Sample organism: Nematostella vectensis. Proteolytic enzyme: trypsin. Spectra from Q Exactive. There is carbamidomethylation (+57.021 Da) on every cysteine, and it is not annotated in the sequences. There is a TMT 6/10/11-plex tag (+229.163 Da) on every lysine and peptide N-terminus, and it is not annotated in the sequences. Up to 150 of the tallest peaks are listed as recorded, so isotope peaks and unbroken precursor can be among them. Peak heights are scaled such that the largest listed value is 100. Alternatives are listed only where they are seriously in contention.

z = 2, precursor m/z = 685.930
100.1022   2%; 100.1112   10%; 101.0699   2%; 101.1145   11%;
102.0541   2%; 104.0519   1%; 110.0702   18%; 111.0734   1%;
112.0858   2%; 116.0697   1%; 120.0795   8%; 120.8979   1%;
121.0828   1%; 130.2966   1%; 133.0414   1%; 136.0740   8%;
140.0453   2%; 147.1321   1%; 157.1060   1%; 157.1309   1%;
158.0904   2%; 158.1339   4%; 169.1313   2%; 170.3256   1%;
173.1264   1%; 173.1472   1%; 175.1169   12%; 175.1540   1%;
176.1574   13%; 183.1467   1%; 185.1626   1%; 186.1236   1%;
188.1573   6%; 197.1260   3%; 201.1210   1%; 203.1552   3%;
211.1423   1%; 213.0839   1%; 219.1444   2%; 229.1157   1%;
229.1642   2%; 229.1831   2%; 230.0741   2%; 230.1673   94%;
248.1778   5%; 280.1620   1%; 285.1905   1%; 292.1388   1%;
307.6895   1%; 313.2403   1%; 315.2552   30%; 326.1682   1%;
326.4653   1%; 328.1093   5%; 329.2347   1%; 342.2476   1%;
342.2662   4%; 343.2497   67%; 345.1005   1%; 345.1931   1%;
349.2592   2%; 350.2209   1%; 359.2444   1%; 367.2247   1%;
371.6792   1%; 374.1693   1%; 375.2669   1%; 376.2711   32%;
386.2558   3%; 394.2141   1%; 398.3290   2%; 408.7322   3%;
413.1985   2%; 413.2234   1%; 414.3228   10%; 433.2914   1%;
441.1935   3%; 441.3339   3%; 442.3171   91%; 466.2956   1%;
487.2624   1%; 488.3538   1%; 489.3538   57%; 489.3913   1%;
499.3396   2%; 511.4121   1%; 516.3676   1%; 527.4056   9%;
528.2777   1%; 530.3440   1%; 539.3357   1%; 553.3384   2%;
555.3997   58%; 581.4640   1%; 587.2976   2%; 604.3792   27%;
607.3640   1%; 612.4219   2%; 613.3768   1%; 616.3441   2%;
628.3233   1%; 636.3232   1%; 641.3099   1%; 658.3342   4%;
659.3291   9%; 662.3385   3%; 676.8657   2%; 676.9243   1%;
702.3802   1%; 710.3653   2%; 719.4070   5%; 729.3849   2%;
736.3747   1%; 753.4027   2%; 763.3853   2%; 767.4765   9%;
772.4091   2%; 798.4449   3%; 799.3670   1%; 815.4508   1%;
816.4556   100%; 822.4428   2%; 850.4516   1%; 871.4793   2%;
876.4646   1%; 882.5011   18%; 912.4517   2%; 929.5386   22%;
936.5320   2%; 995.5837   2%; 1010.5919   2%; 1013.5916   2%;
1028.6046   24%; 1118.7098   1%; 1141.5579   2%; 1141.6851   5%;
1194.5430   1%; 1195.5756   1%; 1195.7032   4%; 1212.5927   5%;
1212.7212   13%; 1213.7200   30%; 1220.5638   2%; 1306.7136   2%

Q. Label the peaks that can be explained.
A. y1 +K at 376.2711, y2 +L at 489.3538, y3 +D at 604.3792, y4 +D at 719.4070, y5 +P at 816.4556, y5(2+) at 408.7322, y6 +I at 929.5386, y7 +V at 1028.6046, b1 +I at 343.2497, b2 +V at 442.3171, b3 +I at 555.3997, b5 +PD at 767.4765, b6 +D at 882.5011, b7 +L at 995.5837, y1-NH3 at 359.2444, y4-NH3 at 702.3802, y5-H2O at 798.4449, y7-H2O at 1010.5919, a1 at 315.2552, a2 at 414.3228, a3 at 527.4056, parent-H2O(2+) at 676.9243, IP-CO internal at 183.1467, DL-CO internal at 201.1210, IP internal at 211.1423, PD internal at 213.0839, DL internal at 229.1157, IPD internal at 326.1682, PDD internal at 328.1093, IPDD internal at 441.1935, intact tag at 230.1673

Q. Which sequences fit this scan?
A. IVIPDDLK [very high]

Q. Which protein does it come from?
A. Mortality factor 4-like protein 1 (NEMVEDRAFT_v1g177252, A7RFQ8), residues 143 to 150.

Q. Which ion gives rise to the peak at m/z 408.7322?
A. The annotation at m/z 408.7322 is y5(2+), which stands for the last 5 residues (PDDLK), charge 2+.